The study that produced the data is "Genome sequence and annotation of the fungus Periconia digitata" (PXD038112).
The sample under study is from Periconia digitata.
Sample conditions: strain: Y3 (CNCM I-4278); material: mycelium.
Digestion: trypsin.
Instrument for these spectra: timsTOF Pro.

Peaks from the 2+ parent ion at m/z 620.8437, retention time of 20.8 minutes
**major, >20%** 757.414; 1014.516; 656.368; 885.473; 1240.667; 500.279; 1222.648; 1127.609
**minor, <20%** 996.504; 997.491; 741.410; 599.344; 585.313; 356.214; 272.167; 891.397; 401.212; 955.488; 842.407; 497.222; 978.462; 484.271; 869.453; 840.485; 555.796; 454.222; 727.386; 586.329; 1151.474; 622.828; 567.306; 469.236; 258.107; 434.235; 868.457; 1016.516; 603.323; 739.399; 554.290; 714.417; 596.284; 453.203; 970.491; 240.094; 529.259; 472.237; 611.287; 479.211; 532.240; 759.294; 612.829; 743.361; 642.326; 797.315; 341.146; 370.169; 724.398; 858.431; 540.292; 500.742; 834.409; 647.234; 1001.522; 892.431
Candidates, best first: {"LLEQTGVVEPR": 0.99}
PTMs: none
Mass error: -7.6 ppm
Share of listed intensity explained: 69%
Cleavages seen: 9 of 10
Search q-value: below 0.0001
Source protein: CN hydrolase domain-containing protein (PDIGIT_LOCUS1700, A0A9W4U4I1)
Order not shown by the fragments: P10-R11
Peak labels: 757.414 -> y7 | 1014.516 -> y9 | 656.368 -> y6 | 885.473 -> y8 | 500.279 -> y4 | 1127.609 -> y10 | 996.504 -> y9-H2O | 997.491 -> y9-NH3 | 741.410 -> b7 | 599.344 -> y5 | 585.313 -> b5 | 356.214 -> b3 | 272.167 -> y2 | 401.212 -> y3 | 484.271 -> b4 | 840.485 -> b8 | 555.796 -> y10-NH3++ | 567.306 -> b5-H2O | 258.107 -> internal EQ | 434.235 -> y8-H2O++ | 868.457 -> y8-NH3 | 739.399 -> y7-H2O | 240.094 -> internal EQ-H2O | 472.237 -> internal LEQT